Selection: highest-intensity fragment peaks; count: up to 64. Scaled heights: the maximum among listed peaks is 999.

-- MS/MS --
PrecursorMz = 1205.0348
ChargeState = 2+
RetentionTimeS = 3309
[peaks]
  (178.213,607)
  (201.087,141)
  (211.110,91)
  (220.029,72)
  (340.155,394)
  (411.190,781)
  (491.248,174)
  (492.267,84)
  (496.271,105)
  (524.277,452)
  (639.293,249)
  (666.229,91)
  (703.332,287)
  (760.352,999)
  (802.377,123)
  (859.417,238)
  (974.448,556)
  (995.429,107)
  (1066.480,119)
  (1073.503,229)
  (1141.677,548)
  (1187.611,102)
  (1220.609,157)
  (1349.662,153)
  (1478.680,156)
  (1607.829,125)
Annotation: 491.248 -> y(4), 703.332 -> y(6) +PD, 760.352 -> y(7) +G, 859.417 -> y(8) +V, 974.448 -> y(9) +D, 1073.503 -> y(10) +V, 1220.609 -> y(11) +F, 1478.680 -> y(13) +EE, 211.110 -> b(2) +(-17.03)-QV, 340.155 -> b(3) +E, 411.190 -> b(4) +A, 524.277 -> b(5) +I, 639.293 -> b(6) +D, 802.377 -> b(7) +Y, 201.087 -> internal EA
Proposed sequence: (-17.03)-QVEAIDYEEEFVDVGPDSQEK
Certainty: 0.99
Mods: cyclisation to pyroglutamate on the N-terminus
Mass error: +0.3 ppm
Protein: Uncharacterized protein (I4F81_010066, A0ACC3CC76)
Order not shown by the fragments: Q1-V2, P16-D17, S18-K21

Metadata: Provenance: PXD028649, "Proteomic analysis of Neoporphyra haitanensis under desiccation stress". The sample material stems from Pyropia haitanensis. Experimental condition: material: thalli; treatment: desiccation to 5% relative water content. Digestion of the proteins employed trypsin. Instrument = Orbitrap Fusion Lumos; fragmentation = HCD.